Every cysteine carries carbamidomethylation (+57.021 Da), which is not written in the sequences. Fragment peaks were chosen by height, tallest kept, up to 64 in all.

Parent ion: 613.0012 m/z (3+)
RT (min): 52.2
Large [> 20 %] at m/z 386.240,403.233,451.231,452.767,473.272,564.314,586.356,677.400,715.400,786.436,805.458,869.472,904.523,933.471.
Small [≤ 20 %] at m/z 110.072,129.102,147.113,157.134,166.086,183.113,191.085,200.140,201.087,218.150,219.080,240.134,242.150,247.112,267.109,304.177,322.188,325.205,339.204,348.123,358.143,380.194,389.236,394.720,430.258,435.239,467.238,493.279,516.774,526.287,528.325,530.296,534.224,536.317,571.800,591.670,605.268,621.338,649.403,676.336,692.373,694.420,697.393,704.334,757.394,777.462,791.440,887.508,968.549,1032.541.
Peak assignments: 147.11 is y1 +K | 218.15 is y2 +A | 386.24 is y4 +PA | 473.27 is y5 +S | 586.36 is y6 +L | 715.40 is y7 +E | 786.44 is y8 +A | 933.47 is y9 +M(+15.99) | 467.24 is y9++ | 1032.54 is y10 +V | 516.77 is y10++ | 322.19 is b3 +AIH | 451.23 is b4 +E | 564.31 is b5 +L | 677.40 is b6 +I | 339.20 is b6++ | 805.46 is b7 +Q | 403.23 is b7++ | 904.52 is b8 +V | 452.77 is b8++ | 526.29 is b9++ +M(+15.99) | 129.10 is y1-H2O | 200.14 is y2-H2O | 697.39 is y7-H2O | 869.47 is y9-CH4SO | 435.24 is y9-CH4SO++ | 968.55 is y10-CH4SO | 571.80 is y11-H2O++ | 304.18 is b3-H2O | 394.72 is b7-NH3++ | 887.51 is b8-NH3 | 157.13 is a2 | 536.32 is a5 | 649.40 is a6 | 777.46 is a7 | 591.67 is precursor-CH4SO+++ | 191.09 is int M(+15.99)A-CO | 201.09 is int AE | 219.08 is int M(+15.99)A | 240.13 is int PAA | 242.15 is int IQ | 247.11 is int VM(+15.99) | 267.11 is int HE | 348.12 is int M(+15.99)AE | 380.19 is int IHE | 493.28 is int IHEL | 110.07 is imm H
Best candidate: AIHELIQVM(+15.99)AELSPAAK (99%)
PTMs: oxidation on M9
Molecular formula: C81H137N21O25S
Calculated monoisotopic mass: 1835.9815 Da
Cleavages seen: 13 of 16
Protein: Interferon gamma (IFNG, P01579)
Protein positions: 132-148
Observed mass: 1835.982 Da
Stretches of unproven order: A1-H3, P14-A15

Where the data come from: Sampled organism(s): Homo sapiens. Peptides were generated by digestion with trypsin. The fragmentation method was HCD.